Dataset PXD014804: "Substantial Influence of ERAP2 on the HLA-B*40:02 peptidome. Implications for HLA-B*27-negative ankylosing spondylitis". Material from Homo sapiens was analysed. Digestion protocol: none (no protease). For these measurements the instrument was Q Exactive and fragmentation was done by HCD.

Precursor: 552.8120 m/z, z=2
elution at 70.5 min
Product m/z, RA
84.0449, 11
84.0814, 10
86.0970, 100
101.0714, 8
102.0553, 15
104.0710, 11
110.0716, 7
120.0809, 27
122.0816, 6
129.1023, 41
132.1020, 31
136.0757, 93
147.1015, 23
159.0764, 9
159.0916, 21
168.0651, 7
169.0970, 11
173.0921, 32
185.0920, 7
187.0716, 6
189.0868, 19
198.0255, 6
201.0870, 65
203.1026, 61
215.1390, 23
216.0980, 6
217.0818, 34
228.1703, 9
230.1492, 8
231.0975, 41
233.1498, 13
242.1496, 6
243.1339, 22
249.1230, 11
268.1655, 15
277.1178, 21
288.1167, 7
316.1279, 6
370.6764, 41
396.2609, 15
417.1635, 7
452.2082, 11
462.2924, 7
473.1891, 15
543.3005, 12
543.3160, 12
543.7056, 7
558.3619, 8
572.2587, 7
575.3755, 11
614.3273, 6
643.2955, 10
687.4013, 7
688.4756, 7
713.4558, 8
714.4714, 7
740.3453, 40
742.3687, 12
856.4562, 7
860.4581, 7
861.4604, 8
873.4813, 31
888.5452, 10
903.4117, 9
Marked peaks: Imm-E-H2O at 84.0449, Imm-K-NH3 at 84.0814, Imm-L/I at 86.0970, Imm-E at 102.0553, y(1) at 132.1020, a(2) at 189.0868, y(2)-H2O at 215.1390, b(2) at 217.0818, y(2) at 233.1498, b(3) at 288.1167, b(4) at 417.1635, y(4) at 462.2924, y(5) at 575.3755, y(8) at 888.5452
Match: SEAELLTKTL (almost certain)
Precursor mass error: +1.8 ppm | Bond coverage: 7 of 9 | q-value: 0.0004 | Source protein: G/T mismatch-specific thymine DNA glycosylase (TDG, Q13569) | Protein positions: 115-124 | Stretches of unproven order: S1-E2, T7-K8